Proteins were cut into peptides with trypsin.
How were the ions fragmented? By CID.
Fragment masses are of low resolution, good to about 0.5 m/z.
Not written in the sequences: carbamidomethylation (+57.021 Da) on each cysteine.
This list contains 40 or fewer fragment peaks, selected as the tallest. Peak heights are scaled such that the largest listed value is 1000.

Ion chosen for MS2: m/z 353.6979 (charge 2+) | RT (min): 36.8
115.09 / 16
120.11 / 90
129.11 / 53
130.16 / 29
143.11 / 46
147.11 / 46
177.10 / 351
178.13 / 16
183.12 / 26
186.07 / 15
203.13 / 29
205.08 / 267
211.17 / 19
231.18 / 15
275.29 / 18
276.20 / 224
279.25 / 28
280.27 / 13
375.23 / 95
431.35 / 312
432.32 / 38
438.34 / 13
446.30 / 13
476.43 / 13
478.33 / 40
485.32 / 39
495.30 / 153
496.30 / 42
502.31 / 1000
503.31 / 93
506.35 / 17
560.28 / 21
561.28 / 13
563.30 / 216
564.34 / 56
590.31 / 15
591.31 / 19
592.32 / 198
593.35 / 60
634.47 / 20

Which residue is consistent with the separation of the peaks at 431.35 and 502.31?
The step is 70.96; alanine (A) has residue mass 71.04 and matches it.

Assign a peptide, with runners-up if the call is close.
GFAVGQK
Assignment confidence: 98%

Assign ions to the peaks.
120.11 is imm(F); 129.11 is y1-H2O; 147.11 is y1; 177.10 is a2; 205.08 is b2; 276.20 is b3; 375.23 is b4; 431.35 is y4; 485.32 is y5-NH3; 502.31 is y5; 503.31 is y5+i; 560.28 is b6

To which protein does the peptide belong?
Isovaleryl-CoA dehydrogenase (Bd1201, Q6MNP2, Bdellovibrio bacteriovorus), residues 232 to 238.

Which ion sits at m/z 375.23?
The ion at m/z 375.23 is b4, corresponding to the first 4 residues (GFAV), charge 1+.

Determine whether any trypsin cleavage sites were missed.
Zero.

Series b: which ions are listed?
b2, b3, b4 and b6.